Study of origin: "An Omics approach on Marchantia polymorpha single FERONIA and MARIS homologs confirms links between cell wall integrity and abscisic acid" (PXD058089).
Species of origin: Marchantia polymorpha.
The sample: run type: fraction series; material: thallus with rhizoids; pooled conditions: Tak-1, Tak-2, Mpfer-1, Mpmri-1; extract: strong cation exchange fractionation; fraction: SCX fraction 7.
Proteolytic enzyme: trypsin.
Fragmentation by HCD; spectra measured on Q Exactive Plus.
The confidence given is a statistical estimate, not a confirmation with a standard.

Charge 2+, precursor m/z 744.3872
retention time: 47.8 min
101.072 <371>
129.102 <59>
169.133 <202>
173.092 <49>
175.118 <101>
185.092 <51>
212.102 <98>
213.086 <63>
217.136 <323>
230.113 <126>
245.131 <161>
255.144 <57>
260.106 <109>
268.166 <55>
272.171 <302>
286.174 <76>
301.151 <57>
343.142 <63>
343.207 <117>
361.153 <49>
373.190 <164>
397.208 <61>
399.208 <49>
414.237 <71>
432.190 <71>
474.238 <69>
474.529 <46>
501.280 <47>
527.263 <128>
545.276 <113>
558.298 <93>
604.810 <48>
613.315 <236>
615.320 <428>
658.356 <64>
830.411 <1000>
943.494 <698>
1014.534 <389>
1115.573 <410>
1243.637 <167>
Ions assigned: y1+ = 175.118; y2+ = 272.171; y3+ = 343.207; y5+ = 501.280; y6+ = 558.298; y7+ = 615.320; y9+ = 830.411; y10+ = 943.494; y11+ = 1014.534; y12+ = 1115.573; y13+ = 1243.637; b2+ = 245.131; b3+ = 373.190; b4+ = 474.238; b5+ = 545.276; b6+ = 658.356; y2-NH3+ = 255.144; y13-H2O++ = 613.315; b5-H2O+ = 527.263; a2+ = 217.136; int. TA = 173.092; int. QT-H2O = 212.102; int. QT = 230.113; int. MQ = 260.106; int. TAL-H2O = 268.166; int. TAL = 286.174; int. QTA = 301.151; int. MQT-H2O = 343.142; int. MQT = 361.153; int. QTAL = 414.237; int. MQTA = 432.190; Q immonium = 101.072
Proposed peptide: LMQTALSQGGSAAPR (99%)
Modified residues: none
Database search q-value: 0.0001
Observed mass: 1486.760 Da
Order not shown by the fragments: L1-M2, S7-Q8, S11-A12